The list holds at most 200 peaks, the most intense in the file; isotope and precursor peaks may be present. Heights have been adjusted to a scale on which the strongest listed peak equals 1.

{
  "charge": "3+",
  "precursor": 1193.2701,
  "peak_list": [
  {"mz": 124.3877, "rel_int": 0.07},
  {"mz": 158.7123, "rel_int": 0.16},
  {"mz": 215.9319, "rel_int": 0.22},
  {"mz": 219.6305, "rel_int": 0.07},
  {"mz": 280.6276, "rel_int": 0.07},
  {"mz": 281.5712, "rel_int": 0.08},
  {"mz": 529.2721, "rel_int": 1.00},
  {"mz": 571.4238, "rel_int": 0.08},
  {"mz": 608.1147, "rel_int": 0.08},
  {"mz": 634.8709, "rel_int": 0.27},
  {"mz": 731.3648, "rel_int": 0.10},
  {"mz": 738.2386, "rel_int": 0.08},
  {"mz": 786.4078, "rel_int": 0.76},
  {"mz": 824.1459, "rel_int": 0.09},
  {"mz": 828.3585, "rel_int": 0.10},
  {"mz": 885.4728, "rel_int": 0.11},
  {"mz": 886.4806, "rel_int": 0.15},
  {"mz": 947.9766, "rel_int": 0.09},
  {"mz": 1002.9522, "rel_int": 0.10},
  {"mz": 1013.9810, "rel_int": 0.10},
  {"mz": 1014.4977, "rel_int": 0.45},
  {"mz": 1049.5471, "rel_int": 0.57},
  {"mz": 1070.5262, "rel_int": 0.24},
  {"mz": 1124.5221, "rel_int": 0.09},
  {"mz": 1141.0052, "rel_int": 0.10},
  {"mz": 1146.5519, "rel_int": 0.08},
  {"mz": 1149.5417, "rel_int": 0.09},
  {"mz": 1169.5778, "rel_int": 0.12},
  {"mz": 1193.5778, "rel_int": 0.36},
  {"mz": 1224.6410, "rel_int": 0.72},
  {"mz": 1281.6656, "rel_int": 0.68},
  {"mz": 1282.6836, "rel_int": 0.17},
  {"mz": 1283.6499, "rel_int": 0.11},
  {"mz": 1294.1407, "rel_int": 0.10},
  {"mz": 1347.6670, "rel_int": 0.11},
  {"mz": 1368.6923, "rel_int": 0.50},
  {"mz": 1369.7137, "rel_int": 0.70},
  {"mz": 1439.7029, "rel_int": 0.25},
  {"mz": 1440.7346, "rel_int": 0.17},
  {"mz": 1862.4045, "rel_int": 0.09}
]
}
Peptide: VWAAPDRGPVPSTSGISSEMLASGPIEVGSLPAGER, probability 60%
Measured neutral mass: 3576.788 Da
Ion assignments: y5 = 529.2721, y8 = 786.4078, y12 = 1224.6410, y13 = 1281.6656, b10 = 1049.5471, y14 = 1368.6923, y10 = 1014.4977, y22-NH3++ = 1070.5262, y9 = 885.4728, b15-NH3++ = 731.3648, b19++ = 947.9766

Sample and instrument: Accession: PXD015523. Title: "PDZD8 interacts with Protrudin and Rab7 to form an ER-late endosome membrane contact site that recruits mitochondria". Species: Homo sapiens. Experimental condition: strain: HCT116; material: cells; treatment: DSP crosslinking; extract: immunoprecipitation, on-bead tryptic digest. The protease here was trypsin. Source instrument: Q Exactive Plus. Where isotope peaks gave a fragment's charge, it was converted to its singly charged m/z.